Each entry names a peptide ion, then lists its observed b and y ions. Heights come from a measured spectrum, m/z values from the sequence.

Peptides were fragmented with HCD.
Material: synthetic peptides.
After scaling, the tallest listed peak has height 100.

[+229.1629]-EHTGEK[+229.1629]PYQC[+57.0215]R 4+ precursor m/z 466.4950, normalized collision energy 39
* (175.1190,24) <y1>
* (248.6395,47) <b2++>
* (299.1633,21) <b3++>
* (327.6741,14) <b4++>
* (335.1496,12) <y2>
* (359.2128,100) <b1>
* (362.1658,13) <y5++>
* (380.8853,14) <b6+++>
* (392.1954,15) <b5++>
* (413.2362,2) <b7+++>
* (463.2082,27) <y3>
* (496.2717,61) <b2>
* (540.7947,33) <y6++>
* (570.8243,13) <b6++>
* (597.3194,4) <b3>
* (605.3160,14) <y7++>
* (626.2715,42) <y4>
* (633.8267,59) <y8++>
* (654.3409,5) <b4>
* (684.3506,23) <y9++>
* (723.3243,90) <y5>
* (783.3834,6) <b5>

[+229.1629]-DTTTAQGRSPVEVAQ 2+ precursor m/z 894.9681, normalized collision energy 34
* (147.0764,19) <y1>
* (218.1135,16) <y2>
* (317.1819,2) <y3>
* (345.1971,42) <b1>
* (446.2448,13) <b2>
* (530.7828,20) <b8++>
* (547.2925,10) <b3>
* (574.2989,10) <b9++>
* (622.8253,3) <b10++>
* (642.3457,4) <y6>
* (648.3402,12) <b4>
* (672.3493,12) <y13++>
* (719.3773,15) <b5>
* (722.8732,26) <y14++>
* (729.3777,2) <y7>
* (736.8807,100) <b12++>
* (786.4150,38) <b13++>
* (821.9335,40) <b14++>
* (847.4359,14) <b6>
* (885.4789,2) <y8>
* (904.4573,4) <b7>
* (942.5003,8) <y9>
* (1060.5585,3) <b8>
* (1070.5588,6) <y10>
* (1141.5961,7) <y11>
* (1147.5905,2) <b9>
* (1242.6437,6) <y12>
* (1343.7117,7) <b11>
* (1444.7390,15) <y14>
* (1472.7543,4) <b12>
* (1571.8226,2) <b13>

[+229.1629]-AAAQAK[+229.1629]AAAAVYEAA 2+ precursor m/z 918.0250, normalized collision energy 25
* (290.1347,1) <y3>
* (301.2073,5) <b1>
* (372.2444,2) <b2>
* (443.2816,3) <b3>
* (453.1980,3) <y4>
* (535.8398,4) <b7++>
* (571.3583,9) <b8++>
* (606.8769,15) <b9++>
* (623.3035,1) <y6>
* (642.3954,33) <b10++>
* (691.9296,78) <b11++>
* (773.4613,42) <b12++>
* (837.9826,100) <b13++>
* (873.5012,94) <b14++>
* (999.6351,3) <b6>
* (1070.6722,2) <b7>
* (1141.7094,2) <b8>
* (1193.6727,2) <y10>
* (1212.7465,3) <b9>
* (1264.7098,2) <y11>
* (1283.7836,2) <b10>
* (1382.8521,3) <b11>
* (1392.7684,1) <y12>

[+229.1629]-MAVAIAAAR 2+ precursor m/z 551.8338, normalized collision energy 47
* (175.1190,79) <y1>
* (246.1561,9) <y2>
* (317.1932,9) <y3>
* (361.2107,32) <b1>
* (388.2303,10) <y4>
* (432.2478,48) <b2>
* (501.3144,3) <y5>
* (531.3162,57) <b3>
* (572.3515,10) <y6>
* (602.3533,100) <b4>
* (671.4199,6) <y7>
* (715.4374,25) <b5>
* (742.4570,11) <y8>
* (786.4745,13) <b6>
* (857.5116,2) <b7>

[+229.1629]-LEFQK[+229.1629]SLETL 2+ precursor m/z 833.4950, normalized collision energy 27
* (233.1496,2) <y2>
* (343.2543,19) <b1>
* (472.2969,20) <b2>
* (552.8445,17) <b5++>
* (596.3605,12) <b6++>
* (619.3653,6) <b3>
* (652.9026,34) <b7++>
* (717.4238,100) <b8++>
* (747.4238,6) <b4>
* (767.9477,53) <b9++>
* (919.5662,4) <y6>
* (1047.6248,2) <y7>
* (1194.6931,7) <y8>
* (1323.7357,6) <y9>

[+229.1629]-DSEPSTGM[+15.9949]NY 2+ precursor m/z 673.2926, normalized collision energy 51
* (182.0812,4) <y1>
* (296.1241,1) <y2>
* (345.1971,35) <b1>
* (432.2292,41) <b2>
* (561.2718,100) <b3>
* (658.3245,10) <b4>
* (745.3566,8) <b5>
* (846.4042,3) <b6>
* (903.4257,5) <b7>

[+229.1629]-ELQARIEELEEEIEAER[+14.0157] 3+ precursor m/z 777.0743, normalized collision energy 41
* (189.1346,100) <y1>
* (318.1772,7) <y2>
* (359.2128,28) <b1>
* (389.2143,36) <y3>
* (414.2505,20) <b5++>
* (470.7925,4) <b6++>
* (472.2969,22) <b2>
* (518.2569,15) <y4>
* (535.3138,16) <b7++>
* (599.8351,21) <b8++>
* (600.3555,45) <b3>
* (631.3409,18) <y5>
* (656.3771,16) <b9++>
* (671.3926,15) <b4>
* (720.8984,29) <b10++>
* (760.3835,14) <y6>
* (785.4197,45) <b11++>
* (849.9410,65) <b12++>
* (889.4261,18) <y7>
* (906.4830,13) <b13++>
* (971.0043,11) <b14++>
* (986.0051,9) <y16++>
* (1018.4688,13) <y8>
* (1071.0442,2) <b16++>
* (1131.5529,13) <y9>
* (1260.5955,9) <y10>
* (1389.6379,8) <y11>
* (1502.7220,6) <y12>
* (1569.8322,2) <b11>